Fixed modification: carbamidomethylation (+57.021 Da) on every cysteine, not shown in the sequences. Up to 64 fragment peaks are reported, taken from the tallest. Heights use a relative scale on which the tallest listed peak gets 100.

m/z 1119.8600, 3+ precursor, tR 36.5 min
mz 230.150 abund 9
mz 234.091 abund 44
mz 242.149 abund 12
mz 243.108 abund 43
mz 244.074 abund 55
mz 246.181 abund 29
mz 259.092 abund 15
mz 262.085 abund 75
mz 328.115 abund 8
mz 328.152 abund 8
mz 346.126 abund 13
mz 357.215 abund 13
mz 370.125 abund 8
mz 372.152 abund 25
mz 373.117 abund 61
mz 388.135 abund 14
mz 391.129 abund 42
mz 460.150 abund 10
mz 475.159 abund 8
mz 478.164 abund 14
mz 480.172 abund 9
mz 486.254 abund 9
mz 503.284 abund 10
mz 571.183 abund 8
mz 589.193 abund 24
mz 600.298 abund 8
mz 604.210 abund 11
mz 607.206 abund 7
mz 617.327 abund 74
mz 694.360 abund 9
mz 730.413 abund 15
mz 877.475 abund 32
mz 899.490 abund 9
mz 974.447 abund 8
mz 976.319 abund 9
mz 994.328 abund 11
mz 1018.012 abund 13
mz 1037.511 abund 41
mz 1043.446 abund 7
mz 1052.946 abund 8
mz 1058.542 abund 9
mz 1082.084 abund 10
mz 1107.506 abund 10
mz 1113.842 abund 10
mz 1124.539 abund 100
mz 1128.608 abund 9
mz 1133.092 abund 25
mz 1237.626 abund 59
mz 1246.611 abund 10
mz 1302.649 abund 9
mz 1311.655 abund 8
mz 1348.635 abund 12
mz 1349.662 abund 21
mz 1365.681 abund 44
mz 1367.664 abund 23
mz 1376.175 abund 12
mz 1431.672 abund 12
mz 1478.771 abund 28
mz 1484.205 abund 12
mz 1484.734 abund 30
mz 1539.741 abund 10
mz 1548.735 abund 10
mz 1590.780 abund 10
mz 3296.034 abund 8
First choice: CTESEEEEVTKGKEN(deam)QLQLSCFINQEVK (0.50); or CTESEEEEVTKGKENQ(deam)LQLSCFINQEVK (0.35); or CTESEEEEVTKGKENQLQLSCFINQEVK with an M+1 precursor (0.05)
Species: Homo sapiens
Interpreted peaks (first sequence): {"1124.539": "y9", "262.085": "b2", "617.327": "y5", "373.117": "b3-H2O", "1237.626": "y10", "244.074": "b2-H2O", "1365.681": "y11", "234.091": "a2", "243.108": "internal NQ", "391.129": "b3", "1037.511": "y8", "877.475": "y7", "246.181": "y2", "1478.771": "y12", "372.152": "internal NQE", "1133.092": "y19++", "589.193": "b5-H2O", "1367.664": "y23-NH3++", "730.413": "y6", "259.092": "internal EE", "478.164": "b4", "388.135": "internal EEE", "357.215": "y3-H2O", "346.126": "internal ESE", "1376.175": "y23++", "242.149": "internal QL", "1348.635": "y11-NH3", "1431.672": "y24-H2O++", "1484.205": "y25++", "994.328": "b8", "1107.506": "y9-NH3", "1113.842": "prec-H2O+++", "460.150": "b4-H2O", "1548.735": "y26++", "1539.741": "y26-H2O++", "503.284": "y4", "1302.649": "y22-H2O++", "486.254": "y4-NH3", "976.319": "b8-H2O", "230.150": "internal TK", "1311.655": "y22++", "600.298": "y5-NH3", "370.125": "internal EEE-H2O", "328.115": "internal ESE-H2O", "607.206": "b5"}

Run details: The sample was sourced from Homo sapiens. The digestion used trypsin. The technique used to fragment the peptides was HCD.